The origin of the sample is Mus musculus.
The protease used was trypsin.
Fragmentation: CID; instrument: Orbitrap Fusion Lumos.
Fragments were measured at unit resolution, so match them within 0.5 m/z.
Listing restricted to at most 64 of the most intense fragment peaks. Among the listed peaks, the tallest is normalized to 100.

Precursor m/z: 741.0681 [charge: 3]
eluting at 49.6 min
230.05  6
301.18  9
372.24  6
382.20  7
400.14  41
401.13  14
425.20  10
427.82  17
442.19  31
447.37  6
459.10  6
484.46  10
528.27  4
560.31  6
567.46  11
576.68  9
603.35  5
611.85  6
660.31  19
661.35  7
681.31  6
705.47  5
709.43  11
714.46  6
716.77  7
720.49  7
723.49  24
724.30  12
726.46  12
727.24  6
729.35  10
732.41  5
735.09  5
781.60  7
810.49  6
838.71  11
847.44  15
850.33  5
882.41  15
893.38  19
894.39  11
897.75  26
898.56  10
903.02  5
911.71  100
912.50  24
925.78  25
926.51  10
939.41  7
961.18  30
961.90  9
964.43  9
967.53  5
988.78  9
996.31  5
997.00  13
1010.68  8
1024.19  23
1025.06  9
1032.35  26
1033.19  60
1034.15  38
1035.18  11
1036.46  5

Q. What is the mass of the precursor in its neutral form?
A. Take the m/z, subtract 1.00728, multiply what remains by 3, and you get 2220.182 Da.

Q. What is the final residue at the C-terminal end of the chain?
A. R, that is, arginine.

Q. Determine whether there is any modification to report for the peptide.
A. Yes, it bears a TMT 6/10/11-plex tag on the N-terminus.

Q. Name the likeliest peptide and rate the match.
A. [+229.1629]-AASSGGPPLTTAAPQREPGAR
Chance of being right: 99%

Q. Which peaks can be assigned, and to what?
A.
- 911.71: b17²⁺
- 400.14: y4
- 961.18: y20²⁺
- 925.78: y19²⁺
- 1024.19: b20²⁺
- 660.31: b6
- 893.38: y8-NH3
- 847.44: b16²⁺
- 882.41: y18²⁺
- 401.13: y4 iso1
- 894.39: y8-NH3 iso1
- 484.46: b9²⁺
- 301.18: b1
- 988.78: b19²⁺
- 964.43: y9-NH3
- 661.35: b6 iso1
- 781.60: y15²⁺
- 382.20: y4-H2O
- 372.24: b2
- 459.10: b3
- 967.53: b9
- 603.35: b5
- 528.27: b4-H2O

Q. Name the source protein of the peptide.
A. Potassium/sodium hyperpolarization-activated cyclic nucleotide-gated channel 4 (Hcn4, O70507), residues 1169 to 1189.

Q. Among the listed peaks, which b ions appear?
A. b1, b2, b3, b5, b6, b9, b16, b17, b19 and b20.